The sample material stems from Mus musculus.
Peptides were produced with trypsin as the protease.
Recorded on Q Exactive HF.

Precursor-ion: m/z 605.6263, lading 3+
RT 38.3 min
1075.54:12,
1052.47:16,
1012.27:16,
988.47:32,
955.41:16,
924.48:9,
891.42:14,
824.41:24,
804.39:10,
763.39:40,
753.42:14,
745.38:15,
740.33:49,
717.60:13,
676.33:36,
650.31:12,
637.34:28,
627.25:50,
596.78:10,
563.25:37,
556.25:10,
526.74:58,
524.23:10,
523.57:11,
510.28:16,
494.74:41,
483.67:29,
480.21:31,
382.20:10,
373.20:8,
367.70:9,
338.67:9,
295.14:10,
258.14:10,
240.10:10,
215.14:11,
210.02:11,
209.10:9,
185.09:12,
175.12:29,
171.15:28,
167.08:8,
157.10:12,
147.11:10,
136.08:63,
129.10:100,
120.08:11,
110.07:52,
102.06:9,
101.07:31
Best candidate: YKEQLTPSQLM(ox)GM(ox)EK
How sure: strong, 90%
Lower-ranked matches: none
Elemental formula: C77H127N19O27S2 | Calculated monoisotopic mass: 1813.8590 Da | Precursor error: -1.1 ppm | Intensity explained: 62% | Bonds covered: 6 of 14 | Source protein: Transcription factor A, mitochondrial (Tfam, P40630) | Residues: 116-130 | Protein's organism: Mus musculus | Observed mass: 1813.857 Da
Fragment ions: imm(Q) 101.07, imm(E) 102.06, y1-H2O 129.10, imm(Y) 136.08, y1 147.11, y2-H2O 258.14, b6-H2O++ 373.20, b6++ 382.20, y4 480.21, y9-CH4SO++ 494.74, y9++ 526.74, y5-CH4SO 563.25, y5 627.25, y6-CH4SO 676.33, y6 740.33, b6-H2O 745.38, b6 763.39, y7-CH4SO 804.39, y8-CH4SO 891.42, y8 955.41, y9-CH4SO 988.47, y9 1052.47, b9 1075.54